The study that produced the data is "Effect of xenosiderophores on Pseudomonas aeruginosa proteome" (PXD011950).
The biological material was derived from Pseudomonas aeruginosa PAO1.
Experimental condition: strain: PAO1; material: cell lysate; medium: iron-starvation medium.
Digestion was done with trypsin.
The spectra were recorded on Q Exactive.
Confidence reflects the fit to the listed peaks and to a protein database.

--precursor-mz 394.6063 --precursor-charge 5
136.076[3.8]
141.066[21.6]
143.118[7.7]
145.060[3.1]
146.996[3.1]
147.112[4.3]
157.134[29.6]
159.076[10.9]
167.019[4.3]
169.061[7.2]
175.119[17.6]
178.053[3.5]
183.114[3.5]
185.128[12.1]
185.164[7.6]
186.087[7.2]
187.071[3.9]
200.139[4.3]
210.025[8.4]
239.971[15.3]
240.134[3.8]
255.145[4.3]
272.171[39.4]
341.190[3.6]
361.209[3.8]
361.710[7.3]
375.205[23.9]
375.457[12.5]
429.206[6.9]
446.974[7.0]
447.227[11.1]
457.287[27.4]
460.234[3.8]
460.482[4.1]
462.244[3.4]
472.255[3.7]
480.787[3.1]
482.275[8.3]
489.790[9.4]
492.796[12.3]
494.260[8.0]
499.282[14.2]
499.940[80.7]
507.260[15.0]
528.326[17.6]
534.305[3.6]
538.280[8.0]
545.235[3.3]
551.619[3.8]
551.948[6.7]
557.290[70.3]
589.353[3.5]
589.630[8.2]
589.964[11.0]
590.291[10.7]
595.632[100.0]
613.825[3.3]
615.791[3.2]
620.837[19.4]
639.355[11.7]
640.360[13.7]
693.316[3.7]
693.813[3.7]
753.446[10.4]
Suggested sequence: LADGDTRPGREC[Carbamidomethyl]IAGKPR - very high
Modified residues: carbamidomethylation on C12
Formula: C80H137N29O27S
Explained intensity: 54%
From protein: PvdO (pvdO, Q9I185)
Organism: Pseudomonas aeruginosa
Order not shown by the fragments: L1-A2, T6-R7, P8-I13, G15-K16
Fragment annotation: 595.632 -> y16^3+, 499.940 -> y13^3+, 557.290 -> y15^3+, 272.171 -> y2, 157.134 -> a2, 457.287 -> y4, 620.837 -> y11^2+, 175.119 -> y1, 528.326 -> y5, 185.128 -> b2, 159.076 -> internal AD-CO, 538.280 -> y14^3+, 255.145 -> y2-NH3, 187.071 -> internal AD